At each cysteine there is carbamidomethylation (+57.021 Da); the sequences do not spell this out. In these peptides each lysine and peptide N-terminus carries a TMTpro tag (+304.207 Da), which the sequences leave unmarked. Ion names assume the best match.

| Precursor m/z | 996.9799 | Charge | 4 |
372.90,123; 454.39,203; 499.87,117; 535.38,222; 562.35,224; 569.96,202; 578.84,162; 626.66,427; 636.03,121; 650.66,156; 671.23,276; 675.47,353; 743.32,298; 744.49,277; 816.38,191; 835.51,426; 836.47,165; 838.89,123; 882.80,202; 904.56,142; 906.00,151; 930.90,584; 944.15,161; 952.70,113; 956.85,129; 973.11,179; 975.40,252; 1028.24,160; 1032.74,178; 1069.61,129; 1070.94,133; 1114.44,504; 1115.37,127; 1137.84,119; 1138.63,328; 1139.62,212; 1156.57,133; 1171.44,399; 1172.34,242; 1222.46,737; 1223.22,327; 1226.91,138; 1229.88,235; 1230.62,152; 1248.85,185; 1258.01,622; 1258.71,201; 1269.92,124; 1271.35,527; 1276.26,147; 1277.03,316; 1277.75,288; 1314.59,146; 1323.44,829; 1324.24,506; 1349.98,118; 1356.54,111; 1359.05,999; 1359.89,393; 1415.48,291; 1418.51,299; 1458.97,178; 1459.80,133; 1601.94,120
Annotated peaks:
904.56 → y8
1032.74 → y14(2+)
1114.44 → y15(2+)
743.32 → y15(3+)
1171.44 → y16(2+)
1222.46 → y17(2+)
1258.01 → y18(2+)
838.89 → y18(3+)
1323.44 → y19(2+)
882.80 → y19(3+)
1359.05 → y20(2+)
1415.48 → y21(2+)
944.15 → y21(3+)
1458.97 → y22(2+)
973.11 → y22(3+)
562.35 → b3
675.47 → b4
835.51 → b5
1069.61 → b7
1156.57 → b8
1070.94 → b22(3+)
1137.84 → b24(3+)
1271.35 → b28(3+)
1138.63 → b8-H2O
952.70 → b15-H2O(2+)
836.47 → b5 13C
1139.62 → b8-H2O 13C
Hits:
1) EAGICYASIAMATDYDCWKEHEEAVSVDR [99%]
PTMs: only the fixed ones | Theoretical neutral mass: 3983.8625 Da | Bonds covered: 16 of 28 | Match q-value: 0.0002 | Protein's organism: Homo sapiens | Residues the ladder does not order: E1-G3, Y6-A7, D16-H21, E23-A24, V25-D28

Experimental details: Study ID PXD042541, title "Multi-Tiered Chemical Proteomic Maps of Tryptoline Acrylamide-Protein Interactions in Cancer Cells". Taxonomy: Homo sapiens. Human cancer cells treated with alkynylated stereoprobes; labelled proteins enriched and analysed by multiplexed chemoproteomic LC-MS/MS on Orbitrap Fusion/Eclipse. Sample details: strain: Ramos; material: cells. The digestion used trypsin. Which fragmentation method? CID. Fragment tolerance: 0.5 m/z.